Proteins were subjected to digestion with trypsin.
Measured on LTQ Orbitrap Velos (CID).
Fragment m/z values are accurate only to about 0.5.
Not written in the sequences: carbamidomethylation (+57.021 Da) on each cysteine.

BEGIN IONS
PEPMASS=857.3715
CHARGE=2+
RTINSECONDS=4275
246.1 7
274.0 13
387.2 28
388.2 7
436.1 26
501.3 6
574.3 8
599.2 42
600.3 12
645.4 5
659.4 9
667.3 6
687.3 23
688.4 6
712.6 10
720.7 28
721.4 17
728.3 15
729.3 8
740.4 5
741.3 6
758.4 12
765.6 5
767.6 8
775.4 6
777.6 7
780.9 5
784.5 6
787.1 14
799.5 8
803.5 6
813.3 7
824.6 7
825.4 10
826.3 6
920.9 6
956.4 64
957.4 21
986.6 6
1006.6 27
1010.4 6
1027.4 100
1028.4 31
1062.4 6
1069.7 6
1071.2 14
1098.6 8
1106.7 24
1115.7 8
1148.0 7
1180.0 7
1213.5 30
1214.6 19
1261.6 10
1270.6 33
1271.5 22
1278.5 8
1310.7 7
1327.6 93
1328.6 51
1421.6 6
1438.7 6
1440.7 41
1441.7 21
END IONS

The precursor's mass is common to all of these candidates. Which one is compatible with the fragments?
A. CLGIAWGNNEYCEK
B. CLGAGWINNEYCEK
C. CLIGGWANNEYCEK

Chosen: C (CLIGGWANNEYCEK). The b and y ions that match come to 15 for A, 15 for B and 20 for C.

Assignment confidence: 99%
Peak labels: a2 = 246.1 | b2 = 274.0 | b3 = 387.2 | b3 13C = 388.2 | y3 = 436.1 | b5 = 501.3 | y4 = 599.2 | y4 13C = 600.3 | a6 = 659.4 | b6 = 687.3 | b6 13C = 688.4 | y12++ = 720.7 | y5 = 728.3 | y5 13C = 729.3 | b7-H2O = 740.4 | b7-NH3 = 741.3 | b7 = 758.4 | y13++ = 777.6 | y6-NH3 = 825.4 | y6-NH3 13C = 826.3 | y7 = 956.4 | y7 13C = 957.4 | b9 = 986.6 | y8-NH3 = 1010.4 | y8 = 1027.4 | y8 13C = 1028.4 | b10 = 1115.7 | y9 = 1213.5 | y9 13C = 1214.6 | b11-NH3 = 1261.6 | y10 = 1270.6 | y10 13C = 1271.5 | b11 = 1278.5 | y11 = 1327.6 | y11 13C = 1328.6 | b12-NH3 = 1421.6 | b12 = 1438.7 | y12 = 1440.7 | y12 13C = 1441.7